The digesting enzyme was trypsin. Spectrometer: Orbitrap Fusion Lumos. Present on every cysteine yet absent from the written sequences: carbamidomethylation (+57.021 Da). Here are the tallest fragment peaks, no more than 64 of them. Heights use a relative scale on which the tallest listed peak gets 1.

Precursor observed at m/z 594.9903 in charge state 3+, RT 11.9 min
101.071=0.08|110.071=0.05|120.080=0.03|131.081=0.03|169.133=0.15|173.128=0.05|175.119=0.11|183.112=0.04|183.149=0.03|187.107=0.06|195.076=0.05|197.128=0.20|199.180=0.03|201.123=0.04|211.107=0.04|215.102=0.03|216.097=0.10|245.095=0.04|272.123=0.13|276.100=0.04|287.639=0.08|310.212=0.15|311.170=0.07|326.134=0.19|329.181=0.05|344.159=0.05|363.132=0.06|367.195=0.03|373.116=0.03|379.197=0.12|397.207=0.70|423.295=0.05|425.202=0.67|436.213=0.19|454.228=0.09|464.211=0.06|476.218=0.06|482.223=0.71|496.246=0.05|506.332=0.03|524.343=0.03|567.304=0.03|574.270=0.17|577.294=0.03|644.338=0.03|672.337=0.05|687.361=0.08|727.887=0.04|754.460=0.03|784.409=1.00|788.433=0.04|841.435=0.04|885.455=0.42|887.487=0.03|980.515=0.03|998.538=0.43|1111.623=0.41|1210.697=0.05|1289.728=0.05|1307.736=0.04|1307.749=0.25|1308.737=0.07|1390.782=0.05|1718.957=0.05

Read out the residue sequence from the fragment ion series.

Taking the precursor at m/z 594.9903 with its charge of 3+, we get a neutral mass of 1781.949 Da.

We read the y series from the C-terminus, starting from water plus a proton (19.018):
y1 175.119: +156.101 = R
y ion 574.270: +399.151 = a gap that this step does not resolve
y ion 687.361: +113.091 = L/I
y ion 784.409: +97.048 = P
y ion 885.455: +101.046 = T
y ion 998.538: +113.083 = L/I
y ion 1111.623: +113.085 = L/I
y ion 1210.697: +99.074 = V
y ion 1307.749: +97.052 = P
Gap between the last y ion and the whole peptide (MH+): 475.21 = a gap that this step does not resolve

b ions read from the N-terminal end; the starting point is a proton (1.007):
b2 201.123: +200.116 = a gap (could be L/I + S, or T + V, in either order)
b3 329.181: +128.058 = Q
b4 476.218: +147.037 = M(+15.99)
b6 672.337: +196.119 = a gap (could be P + V, in either order)

What the steps support is <200.116>QM(ox)PVLLTPL<399.151>R; they leave the rest open. Any L could be I.

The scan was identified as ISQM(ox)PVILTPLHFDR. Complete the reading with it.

200.116: IS, 200.116 by calculation
399.151: HFD, 399.154 by calculation
The peptide's calculated mass is 1781.950 Da.

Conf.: secure, 99%
Identified fragments: y6 (784.409), y8 (998.538), y7 (885.455), y9 (1111.623), y11 (1307.749), int(PV) (197.128), y4 (574.270), int(PV-CO) (169.133), int(PVI) (310.212), y1 (175.119), int(SQ) (216.097), y4++ (287.639), y5 (687.361), imm Q (101.071), b3-H2O (311.170), b4 (476.218), int(SQM(ox)) (363.132), b6 (672.337), b3 (329.181), a2 (173.128), y11-H2O (1289.728), y12-CH4SO (1390.782), y10 (1210.697), int(PVIL) (423.295), imm H (110.071), b2 (201.123), y12++ (727.887), int(QM(ox)) (276.100), int(M(ox)P) (245.095), b2-H2O (183.112), a6 (644.338), int(PVILT) (524.343), imm F (120.080)